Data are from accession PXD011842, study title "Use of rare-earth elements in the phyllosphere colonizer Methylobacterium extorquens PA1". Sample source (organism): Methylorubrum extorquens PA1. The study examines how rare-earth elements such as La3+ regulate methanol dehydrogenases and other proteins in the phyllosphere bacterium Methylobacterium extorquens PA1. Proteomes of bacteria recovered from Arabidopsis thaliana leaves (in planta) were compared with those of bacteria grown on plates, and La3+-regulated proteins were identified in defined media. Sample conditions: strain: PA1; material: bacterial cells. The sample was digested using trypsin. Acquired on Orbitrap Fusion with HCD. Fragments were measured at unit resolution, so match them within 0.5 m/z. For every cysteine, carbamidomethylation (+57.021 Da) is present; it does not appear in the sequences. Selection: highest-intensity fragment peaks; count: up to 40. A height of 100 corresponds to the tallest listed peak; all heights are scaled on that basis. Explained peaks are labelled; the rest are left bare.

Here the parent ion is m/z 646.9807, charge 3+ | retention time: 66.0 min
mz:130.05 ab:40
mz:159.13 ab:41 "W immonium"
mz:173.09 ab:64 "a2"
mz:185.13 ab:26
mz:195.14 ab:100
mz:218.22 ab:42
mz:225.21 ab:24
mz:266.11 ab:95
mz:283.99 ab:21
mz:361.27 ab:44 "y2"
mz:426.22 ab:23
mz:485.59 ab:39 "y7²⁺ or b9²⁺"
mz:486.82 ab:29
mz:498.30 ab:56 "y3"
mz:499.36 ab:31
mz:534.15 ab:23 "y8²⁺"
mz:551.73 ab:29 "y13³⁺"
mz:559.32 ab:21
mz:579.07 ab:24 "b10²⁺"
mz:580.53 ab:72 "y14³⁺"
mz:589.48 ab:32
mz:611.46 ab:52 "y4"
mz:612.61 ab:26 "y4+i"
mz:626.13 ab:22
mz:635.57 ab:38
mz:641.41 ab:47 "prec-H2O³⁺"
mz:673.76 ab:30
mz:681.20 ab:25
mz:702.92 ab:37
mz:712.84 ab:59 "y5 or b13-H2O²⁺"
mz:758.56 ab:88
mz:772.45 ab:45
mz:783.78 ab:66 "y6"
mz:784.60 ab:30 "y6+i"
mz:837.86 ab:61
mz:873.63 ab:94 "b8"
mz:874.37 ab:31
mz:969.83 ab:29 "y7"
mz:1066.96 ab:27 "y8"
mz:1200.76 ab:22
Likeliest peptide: TVSHGFDEPWATLHWR 0.90
Molecular formula: C90H123N25O24
Theoretical neutral mass: 1937.9173 Da
Share of listed intensity explained: 48%
Backbone bonds with an ion: 8 of 15
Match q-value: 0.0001
Protein's organism: Methylorubrum extorquens
Residues whose order the peaks leave open: T1-V2, H4-E8, A11-T12, W15-R16